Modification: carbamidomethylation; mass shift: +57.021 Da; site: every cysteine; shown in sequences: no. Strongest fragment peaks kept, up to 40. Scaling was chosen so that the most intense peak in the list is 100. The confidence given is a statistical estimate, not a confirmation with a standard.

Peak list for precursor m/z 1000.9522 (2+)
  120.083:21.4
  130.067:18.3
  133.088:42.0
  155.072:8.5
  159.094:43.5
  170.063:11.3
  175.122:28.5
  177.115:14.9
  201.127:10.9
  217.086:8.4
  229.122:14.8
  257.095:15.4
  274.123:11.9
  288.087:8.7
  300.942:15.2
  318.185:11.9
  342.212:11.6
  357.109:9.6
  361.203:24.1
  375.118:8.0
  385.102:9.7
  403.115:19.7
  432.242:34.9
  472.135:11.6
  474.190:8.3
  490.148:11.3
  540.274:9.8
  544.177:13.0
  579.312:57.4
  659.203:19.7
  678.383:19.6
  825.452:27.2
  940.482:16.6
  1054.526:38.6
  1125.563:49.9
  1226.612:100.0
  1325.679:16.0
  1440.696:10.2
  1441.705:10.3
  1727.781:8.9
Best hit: WSN[+0.9840]GDDVTANDFVFAWR (fairly confident)
Mass error: +9.9 ppm | Bonds covered: 12 of 16 | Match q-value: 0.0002
Fragment assignments:
* 120.083 = F immonium
* 159.094 = W immonium
* 175.122 = y1
* 201.127 = int(VT)
* 274.123 = b2
* 288.087 = int(N[+0.9840]GD)
* 318.185 = int(VFA)
* 361.203 = y2
* 375.118 = int(SN[+0.9840]GD)
* 403.115 = int(N[+0.9840]GDD)
* 432.242 = y3
* 544.177 = b5-NH3
* 579.312 = y4
* 659.203 = b6-NH3
* 678.383 = y5
* 825.452 = y6
* 940.482 = y7
* 1054.526 = y8
* 1125.563 = y9
* 1226.612 = y10
* 1325.679 = y11
* 1727.781 = y15

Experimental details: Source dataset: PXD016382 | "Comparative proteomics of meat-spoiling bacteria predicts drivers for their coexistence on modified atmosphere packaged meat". Conditions of this sample: material: bacterial cells; medium: meat simulation medium; time: exponential growth phase. Proteins were subjected to digestion with trypsin. How were the spectra acquired? On Q Exactive HF-X, using HCD.